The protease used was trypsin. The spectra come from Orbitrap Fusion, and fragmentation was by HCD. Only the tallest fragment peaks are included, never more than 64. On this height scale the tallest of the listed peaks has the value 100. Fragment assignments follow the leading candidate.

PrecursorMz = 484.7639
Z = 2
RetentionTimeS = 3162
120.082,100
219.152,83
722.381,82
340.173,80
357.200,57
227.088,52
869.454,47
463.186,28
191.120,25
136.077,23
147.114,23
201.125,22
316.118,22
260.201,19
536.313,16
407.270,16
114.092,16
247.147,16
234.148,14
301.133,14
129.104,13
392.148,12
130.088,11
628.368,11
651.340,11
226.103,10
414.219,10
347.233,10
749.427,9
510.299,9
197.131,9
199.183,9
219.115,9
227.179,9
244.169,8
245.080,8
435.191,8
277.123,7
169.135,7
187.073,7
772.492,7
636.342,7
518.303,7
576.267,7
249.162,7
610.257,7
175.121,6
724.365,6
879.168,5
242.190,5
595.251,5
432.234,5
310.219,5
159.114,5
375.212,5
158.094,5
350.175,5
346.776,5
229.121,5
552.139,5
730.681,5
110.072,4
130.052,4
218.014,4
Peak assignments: y1 +K = 147.114; y2 +I = 260.201; y3 +F = 407.270; y4 +E = 536.313; y5 +D = 651.340; y6 +A = 722.381; y7 +F = 869.454; b2 +VF = 247.147; y1-H2O = 129.104; y1-NH3 = 130.088; y2-H2O = 242.190; y4-H2O = 518.303; a2 = 219.152; AD internal = 187.073; FA-CO internal = 191.120; FA internal = 219.115; DE internal = 245.080; EF internal = 277.123; ADE internal = 316.118; DEF internal = 392.148; FADE internal = 463.186; F immonium = 120.082
Best match: VFADEFIK
Certainty: 99%
Modified residues: none; Chemical formula: C47H69N9O13; Theoretical neutral mass: 967.5015 Da; Bond coverage: 7 of 7; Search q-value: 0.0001; Residues the ladder does not order: none